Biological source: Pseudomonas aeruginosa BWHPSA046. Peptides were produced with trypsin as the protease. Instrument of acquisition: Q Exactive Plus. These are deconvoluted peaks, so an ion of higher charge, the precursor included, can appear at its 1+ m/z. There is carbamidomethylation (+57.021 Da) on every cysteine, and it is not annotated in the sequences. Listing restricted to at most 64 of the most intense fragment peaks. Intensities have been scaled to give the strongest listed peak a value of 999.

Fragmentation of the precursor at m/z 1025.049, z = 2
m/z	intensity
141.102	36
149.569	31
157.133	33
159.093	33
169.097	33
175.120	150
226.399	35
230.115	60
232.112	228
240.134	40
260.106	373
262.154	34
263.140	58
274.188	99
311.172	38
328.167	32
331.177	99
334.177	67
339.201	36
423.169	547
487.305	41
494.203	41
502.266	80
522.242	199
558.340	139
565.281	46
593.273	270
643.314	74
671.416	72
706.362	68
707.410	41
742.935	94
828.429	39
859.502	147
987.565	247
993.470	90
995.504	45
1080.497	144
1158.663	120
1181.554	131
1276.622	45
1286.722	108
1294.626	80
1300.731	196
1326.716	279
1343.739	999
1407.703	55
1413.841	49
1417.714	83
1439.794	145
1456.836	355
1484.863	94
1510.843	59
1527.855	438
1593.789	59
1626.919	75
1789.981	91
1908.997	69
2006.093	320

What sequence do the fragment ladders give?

The precursor has m/z 1025.049 and charge 2+, which gives a neutral mass of 2048.083 Da.

For the y series, read from the C-terminus and start from water plus a proton (19.018):
y1 175.120: +156.102 = R
y2 274.188: +99.068 = V
y4 487.305: +213.117 = possibly G + R, or N + V (order not shown)
y5 558.340: +71.035 = A
y6 671.416: +113.076 = L/I
y8 859.502: +188.086 = possibly S + T (order not shown)
y9 987.565: +128.063 = Q
y10 1158.663: +171.098 = K(+43.01)
y11 1286.722: +128.059 = Q
y12 1343.739: +57.017 = G
y13 1456.836: +113.097 = L/I
y14 1527.855: +71.019 = A
y15 1626.919: +99.064 = V
y16 1789.981: +163.062 = Y
From the last y ion to the whole peptide (MH+): 259.11 = possibly C(+57.02) + V, or M + Q (order not shown)

b series, read from the N-terminus, beginning at a proton (1.007):
b2 260.106: +259.099 = possibly C(+57.02) + V, or M + Q (order not shown)
b3 423.169: +163.063 = Y
b4 522.242: +99.073 = V
b5 593.273: +71.031 = A
b6 706.362: +113.089 = L/I

Reading, N- to C-terminus: [gap 259.099]YVALGQK[Carbamyl]Q[gap 188.086]LA[gap 213.117]VR (unresolved stretches are given as masses). Mass does not tell L from I, so L stands for either.

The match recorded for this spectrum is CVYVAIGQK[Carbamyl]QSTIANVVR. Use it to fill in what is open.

259.099: C[Carbamidomethyl]V, 259.099 by calculation
188.086: ST, 188.080 by calculation
213.117: NV, 213.111 by calculation
Total: 2048.084 Da calculated, 2048.083 Da from the precursor.

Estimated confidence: 90%
Ions assigned: 1343.739 -> y12 | 423.169 -> b3 | 1527.855 -> y14 | 260.106 -> b2 | 1456.836 -> y13 | 1326.716 -> y12-NH3 | 593.273 -> b5 | 987.565 -> y9 | 232.112 -> a2 | 522.242 -> b4 | 175.120 -> y1 | 859.502 -> y8 | 1439.794 -> y13-NH3 | 558.340 -> y5 | 1158.663 -> y10 | 1286.722 -> y11 | 274.188 -> y2 | 1789.981 -> y16 | 1626.919 -> y15 | 671.416 -> y6 | 706.362 -> b6 | 334.177 -> internal-YVA | 1510.843 -> y14-NH3 | 263.140 -> internal-VY | 565.281 -> a5 | 487.305 -> y4